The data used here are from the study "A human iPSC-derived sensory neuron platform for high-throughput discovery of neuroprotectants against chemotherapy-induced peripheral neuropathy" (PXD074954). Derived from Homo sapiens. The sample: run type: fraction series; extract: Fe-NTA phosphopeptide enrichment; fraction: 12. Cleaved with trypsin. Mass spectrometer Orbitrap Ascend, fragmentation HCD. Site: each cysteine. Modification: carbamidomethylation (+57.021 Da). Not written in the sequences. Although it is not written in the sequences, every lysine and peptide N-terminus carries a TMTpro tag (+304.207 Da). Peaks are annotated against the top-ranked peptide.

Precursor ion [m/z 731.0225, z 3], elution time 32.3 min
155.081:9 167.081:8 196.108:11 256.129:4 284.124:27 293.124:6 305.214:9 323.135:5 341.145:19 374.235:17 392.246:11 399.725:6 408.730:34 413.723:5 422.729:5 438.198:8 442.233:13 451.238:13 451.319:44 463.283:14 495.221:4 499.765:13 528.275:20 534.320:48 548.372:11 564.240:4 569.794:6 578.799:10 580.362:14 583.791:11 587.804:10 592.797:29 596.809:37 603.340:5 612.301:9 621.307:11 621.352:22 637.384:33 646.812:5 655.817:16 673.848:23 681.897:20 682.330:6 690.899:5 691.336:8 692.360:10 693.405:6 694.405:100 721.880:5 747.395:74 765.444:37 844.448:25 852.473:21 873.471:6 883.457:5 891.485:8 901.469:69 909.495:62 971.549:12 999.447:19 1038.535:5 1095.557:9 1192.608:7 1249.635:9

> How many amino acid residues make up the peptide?
It contains 18 residues.

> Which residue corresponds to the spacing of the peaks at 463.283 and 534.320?
For a gap of 71.037, the match is alanine (A), with residue mass 71.037.

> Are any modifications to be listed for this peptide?
Affirmative: phosphorylation on S6.

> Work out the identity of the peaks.
y1 +K 451.319, y2 +E 580.362, y3 +G 637.384, y4 +G 694.405, y5 +A 765.444, y6 +S 852.473, y7 +G 909.495, y8 +E 1038.535, y9 +G 1095.557, y10 +P 1192.608, y10²⁺ 596.809, y11 +G 1249.635, y12²⁺ +P 673.848, b1 +S 392.246, b2 +A 463.283, b3 +A 534.320, b4 +S 621.352, b8 999.447, y7-H2O 891.485, y10-H2O²⁺ 587.804, b4-H2O 603.340, b6-H3PO4 747.395, b7-H3PO4 844.448, b8-H3PO4 901.469, internal PG 155.081, internal PGE 284.124, internal GPGE 341.145, internal PGPGE 438.198, internal PGPGEG 495.221, whole tag 305.214

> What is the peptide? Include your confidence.
SAASGS(ph)PGPGEGSAGGEK [0.99]

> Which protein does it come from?
Transcription intermediary factor 1-beta (TRIM28, Q13263), residues 14 to 31.

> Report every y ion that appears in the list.
y1, y2, y3, y4, y5, y6, y7, y8, y9, y10, y11 and y12.

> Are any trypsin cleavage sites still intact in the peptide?
Zero missed sites.

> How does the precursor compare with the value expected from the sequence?
Theoretical m/z = 731.0223, thus error = +0.3 ppm.